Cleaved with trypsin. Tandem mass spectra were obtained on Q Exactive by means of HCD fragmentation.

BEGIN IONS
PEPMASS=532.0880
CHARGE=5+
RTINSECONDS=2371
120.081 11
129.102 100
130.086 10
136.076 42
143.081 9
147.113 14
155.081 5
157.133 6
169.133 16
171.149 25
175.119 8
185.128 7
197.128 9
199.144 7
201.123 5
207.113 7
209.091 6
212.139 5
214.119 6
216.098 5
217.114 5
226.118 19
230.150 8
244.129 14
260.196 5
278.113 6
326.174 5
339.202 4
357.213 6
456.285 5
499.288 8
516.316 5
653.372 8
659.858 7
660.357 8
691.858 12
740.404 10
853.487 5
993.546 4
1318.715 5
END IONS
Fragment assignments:
| m/z | ion |
|---|---|
| 129.10 | y1-H2O |
| 130.09 | y1-NH3 |
| 136.08 | Imm-Y |
| 147.11 | y1 |
| 171.15 | a2 |
| 199.14 | b2 |
| 214.12 | int. AAA |
| 260.20 | y2 |
| 357.21 | int. DKI |
| 456.29 | int. VDKI |
| 499.29 | y4-NH3 |
| 516.32 | y4 |
| 653.37 | y5 |
| 659.86 | y12-CH4SO 2+ |
| 660.36 | y12-CH4SO 2+ isotope |
| 691.86 | y12 2+ |
| 740.40 | y6 |
| 853.49 | y7 |
| 993.55 | y9-CH4SO |
| 1318.72 | y12-CH4SO |
Call: VVDKIAAAYNTKPVEGM(ox)LSHQQLK
Match confidence: 90%
Mass error: -0.7 ppm
Explained intensity: 64%
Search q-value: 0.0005
Neutral mass: 2655.404 Da